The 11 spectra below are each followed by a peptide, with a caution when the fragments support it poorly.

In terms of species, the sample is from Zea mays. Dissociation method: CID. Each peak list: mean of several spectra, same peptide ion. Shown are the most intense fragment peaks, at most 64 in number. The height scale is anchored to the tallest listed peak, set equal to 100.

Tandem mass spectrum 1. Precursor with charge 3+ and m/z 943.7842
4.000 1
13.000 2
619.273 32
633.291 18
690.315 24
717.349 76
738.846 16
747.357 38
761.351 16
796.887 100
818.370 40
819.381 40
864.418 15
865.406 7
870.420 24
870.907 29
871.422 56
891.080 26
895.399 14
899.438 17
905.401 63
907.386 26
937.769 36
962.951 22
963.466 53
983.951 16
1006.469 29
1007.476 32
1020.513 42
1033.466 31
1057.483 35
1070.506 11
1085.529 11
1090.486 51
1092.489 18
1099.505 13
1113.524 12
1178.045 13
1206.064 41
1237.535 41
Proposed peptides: {"TGPYGQIFRPDNFVFGQSGAGN[Deamidated]NWAK": "uncertain", "TGPYGQIFRPDNFVFGQSGAGNN[Deamidated]WAK": "uncertain"}
Same sequence; the site is what is uncertain.
Interpreted peaks (best match): y12^2 619.273, y5 633.291, y6 690.315, b7 717.349, b13-NH3^2 738.846, b13^2 747.357, y7 761.351, b14^2 796.887, y8 818.370, y8+i 819.381, b8 864.418, b15^2 870.420, b15^2+i 870.907, b15^2+2i 871.422, y24^3 891.080, y9 905.401, precursor-H2O^3 937.769, b17^2 962.951, b18^2 1006.469, b9 1020.513, y10 1033.466, b20^2 1070.506, y11 1090.486, y20^2 1113.524, y22^2 1206.064, y12 1237.535

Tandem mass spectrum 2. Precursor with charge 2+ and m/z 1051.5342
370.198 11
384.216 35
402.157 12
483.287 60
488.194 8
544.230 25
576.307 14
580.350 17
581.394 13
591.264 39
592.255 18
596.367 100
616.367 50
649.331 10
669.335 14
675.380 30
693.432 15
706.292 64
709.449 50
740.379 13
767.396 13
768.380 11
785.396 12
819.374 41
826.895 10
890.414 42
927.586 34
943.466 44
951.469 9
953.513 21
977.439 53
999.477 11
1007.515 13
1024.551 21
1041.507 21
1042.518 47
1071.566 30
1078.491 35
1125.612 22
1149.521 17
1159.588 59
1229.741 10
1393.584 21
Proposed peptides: {"QAAIVLLDEATSALDAESER": "secure"}
Interpreted peaks: b4 384.216, b5 483.287, y5 591.264, b6 596.367, y6 706.292, b7 709.449, y7 819.374, y8 890.414, y18-NH3^2 943.466, b9 953.513, y9 977.439, b10-NH3 1007.515, b10 1024.551, precursor-H2O^2 1042.518, y10 1078.491, b11 1125.612, y11 1149.521, y13 1393.584

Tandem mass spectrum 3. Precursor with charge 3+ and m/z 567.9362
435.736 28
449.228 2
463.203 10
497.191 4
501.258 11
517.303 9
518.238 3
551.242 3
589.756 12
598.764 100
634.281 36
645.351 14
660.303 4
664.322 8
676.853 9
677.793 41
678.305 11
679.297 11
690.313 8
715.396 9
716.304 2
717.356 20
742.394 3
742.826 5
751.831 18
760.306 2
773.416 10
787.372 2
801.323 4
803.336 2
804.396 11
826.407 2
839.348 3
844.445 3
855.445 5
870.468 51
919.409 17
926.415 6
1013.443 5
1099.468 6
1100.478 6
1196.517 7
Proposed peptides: {"SLFSAPSSSSSSQHHR": "probable"}
Interpreted peaks: y3 449.228, y8^2 463.203, y11-H2O^2 589.756, y11^2 598.764, y12^2 634.281, y5 664.322, y13^2 677.793, y13^2+i 678.305, y14-NH3^2 742.826, y10 1099.468, y10+i 1100.478, y11 1196.517

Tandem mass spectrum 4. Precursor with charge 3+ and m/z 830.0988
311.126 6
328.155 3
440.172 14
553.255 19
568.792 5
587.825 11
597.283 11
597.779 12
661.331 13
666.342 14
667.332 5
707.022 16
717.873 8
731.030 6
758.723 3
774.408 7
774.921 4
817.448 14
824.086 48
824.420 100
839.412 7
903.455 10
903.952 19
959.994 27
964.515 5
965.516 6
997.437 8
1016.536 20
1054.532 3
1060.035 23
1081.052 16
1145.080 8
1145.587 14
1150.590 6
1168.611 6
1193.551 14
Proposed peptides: {"QAQEIIEELLKPVDESQDLYK": "secure"}
Interpreted peaks: b3-NH3 311.126, b3 328.155, b4-NH3 440.172, b5-NH3 553.255, y10^2 597.283, y10^2+i 597.779, y11^2 661.331, y5 666.342, y12^2 717.873, y13^2 774.408, y13^2+i 774.921, precursor-H2O^3 824.086, precursor-NH3^3 824.420, y15^2 903.455, y15^2+i 903.952, y16^2 959.994, y8 997.437, y17^2 1016.536, b9 1054.532, y18^2 1081.052, y19^2 1145.080, y19^2+i 1145.587, b10-NH3 1150.590, y10 1193.551

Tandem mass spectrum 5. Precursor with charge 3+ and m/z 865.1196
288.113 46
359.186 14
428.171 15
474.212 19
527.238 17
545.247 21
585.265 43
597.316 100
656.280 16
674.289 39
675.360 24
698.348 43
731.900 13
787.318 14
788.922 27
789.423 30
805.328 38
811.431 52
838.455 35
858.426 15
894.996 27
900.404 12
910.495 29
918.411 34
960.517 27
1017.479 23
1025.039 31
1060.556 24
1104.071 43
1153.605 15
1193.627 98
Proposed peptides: {"TGEVSAEMLVNLGVPWVILGHSER": "secure"}
Interpreted peaks: b3 288.113, b5 474.212, b6-H2O 527.238, b6 545.247, y5 585.265, y10^2 597.316, b7-H2O 656.280, b7 674.289, y12^2 675.360, y6 698.348, y13^2 731.900, b8-H2O 787.318, y14^2 788.922, y14^2+i 789.423, b8 805.328, y7 811.431, y15^2 838.455, y16^2 894.996, b9-H2O 900.404, y8 910.495, b9 918.411, y17^2 960.517, b10 1017.479, y18^2 1025.039, y19^2 1060.556, y20^2 1104.071, y21^2 1153.605, y10 1193.627

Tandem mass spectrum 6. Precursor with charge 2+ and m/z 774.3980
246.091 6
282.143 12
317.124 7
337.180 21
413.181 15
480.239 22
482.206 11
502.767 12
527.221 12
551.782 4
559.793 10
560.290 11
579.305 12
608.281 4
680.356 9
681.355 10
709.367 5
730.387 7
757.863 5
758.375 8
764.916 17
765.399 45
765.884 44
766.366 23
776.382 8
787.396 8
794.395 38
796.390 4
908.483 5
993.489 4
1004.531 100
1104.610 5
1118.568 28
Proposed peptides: {"QVAMNPINTVFDAK": "probable"}
Interpreted peaks: int. MN 246.091, b3-NH3 282.143, int. AMN 317.124, b4-NH3 413.181, y4 480.239, y9^2 502.767, b5-NH3 527.221, y10^2 559.793, y10^2+i 560.290, y5 579.305, y6 680.356, precursor-NH3^2 765.884, y7-H2O 776.382, y7 794.395, y9 1004.531, y10 1118.568

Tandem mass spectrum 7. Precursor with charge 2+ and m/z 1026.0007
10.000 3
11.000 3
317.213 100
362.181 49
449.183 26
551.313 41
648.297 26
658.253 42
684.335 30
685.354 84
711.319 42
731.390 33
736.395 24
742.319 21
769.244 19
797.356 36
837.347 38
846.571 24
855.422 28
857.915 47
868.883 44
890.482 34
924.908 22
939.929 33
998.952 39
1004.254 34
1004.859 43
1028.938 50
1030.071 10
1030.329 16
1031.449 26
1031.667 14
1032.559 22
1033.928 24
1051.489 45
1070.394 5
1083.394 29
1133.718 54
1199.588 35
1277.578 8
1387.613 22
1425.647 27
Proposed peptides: {"RDHSDVSNQLYANYAIGK": "uncertain"}
Interpreted peaks: y3 317.213, y5 551.313, y7 736.395, b13-NH3^2 742.319, b7 797.356

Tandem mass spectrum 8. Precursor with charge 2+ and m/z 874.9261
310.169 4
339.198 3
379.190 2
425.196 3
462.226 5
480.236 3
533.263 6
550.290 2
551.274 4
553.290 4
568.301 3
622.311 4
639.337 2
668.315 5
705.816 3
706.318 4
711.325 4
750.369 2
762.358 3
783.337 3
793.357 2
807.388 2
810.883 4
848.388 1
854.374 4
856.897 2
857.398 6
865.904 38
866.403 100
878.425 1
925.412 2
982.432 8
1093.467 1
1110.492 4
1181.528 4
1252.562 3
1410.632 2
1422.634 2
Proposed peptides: {"QPIGTAAQGAADDKDYK": "secure"}
Interpreted peaks: y2 310.169, b3 339.198, b4-NH3 379.190, y3 425.196, b5-NH3 480.236, b6-H2O 550.290, b6-NH3 551.274, y4 553.290, b6 568.301, b7-NH3 622.311, b7 639.337, y5 668.315, y14^2 705.816, y14^2+i 706.318, b15-H2O^2 711.325, b8-NH3 750.369, y15^2 762.358, y6 783.337, b9-NH3 807.388, y16^2 810.883, y7 854.374, precursor-H2O^2 865.904, precursor-NH3^2 866.403, b10-NH3 878.425, y8 925.412, y9 982.432, y10-NH3 1093.467, y10 1110.492, y11 1181.528, y12 1252.562, y14 1410.632, b15-NH3 1422.634

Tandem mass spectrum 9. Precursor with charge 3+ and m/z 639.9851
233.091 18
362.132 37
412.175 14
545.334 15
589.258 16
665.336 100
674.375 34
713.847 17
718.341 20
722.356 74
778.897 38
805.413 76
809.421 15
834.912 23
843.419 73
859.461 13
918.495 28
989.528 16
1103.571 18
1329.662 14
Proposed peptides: {"TMEINPENAIMEELRK": "secure"}
Interpreted peaks: b2 233.091, b3 362.132, int. PENA 412.175, y4 545.334, b5 589.258, y11^2 665.336, y5 674.375, y12-NH3^2 713.847, y12^2 722.356, y13^2 778.897, y6 805.413, y14-NH3^2 834.912, y14^2 843.419, y7 918.495, y8 989.528, y9 1103.571, y11 1329.662

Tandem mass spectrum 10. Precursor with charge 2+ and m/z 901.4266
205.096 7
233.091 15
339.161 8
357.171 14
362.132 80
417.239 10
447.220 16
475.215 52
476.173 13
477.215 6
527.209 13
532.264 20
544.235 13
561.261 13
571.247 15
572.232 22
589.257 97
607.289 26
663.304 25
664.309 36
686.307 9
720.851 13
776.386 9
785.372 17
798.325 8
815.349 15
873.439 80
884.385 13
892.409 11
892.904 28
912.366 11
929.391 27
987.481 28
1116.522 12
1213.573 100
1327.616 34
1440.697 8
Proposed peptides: {"TMEINPENPIMDELR": "secure"}
Interpreted peaks: a2 205.096, b2 233.091, int. EIN-H2O 339.161, int. EIN 357.171, b3 362.132, y3 417.239, a4 447.220, b4 475.215, y4 532.264, a5 561.261, b5-H2O 571.247, b5-NH3 572.232, b5 589.257, y10^2 607.289, y5 663.304, y11^2 664.309, b6 686.307, y12^2 720.851, y6 776.386, y13^2 785.372, b7-NH3 798.325, b7 815.349, y7 873.439, precursor-H2O^2 892.409, precursor-NH3^2 892.904, b8-NH3 912.366, b8 929.391, y8 987.481, y9 1116.522, y10 1213.573, y11 1327.616, y12 1440.697

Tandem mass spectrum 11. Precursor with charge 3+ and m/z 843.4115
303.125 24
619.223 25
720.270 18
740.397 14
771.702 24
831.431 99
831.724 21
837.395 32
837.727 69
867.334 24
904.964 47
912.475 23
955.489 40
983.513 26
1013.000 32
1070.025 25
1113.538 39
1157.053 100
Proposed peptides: {"SQSSNDTFPTVMHIATAVEIHSR": "probable"}
Interpreted peaks: b3 303.125, b6 619.223, b7 720.270, y6 740.397, y21^3 771.702, y15^2 831.431, precursor-H2O^3 837.395, precursor-NH3^3 837.727, b8 867.334, y16^2 904.964, y8 912.475, y17^2 955.489, y9 983.513, y18^2 1013.000, y19^2 1070.025, y20^2 1113.538, y21^2 1157.053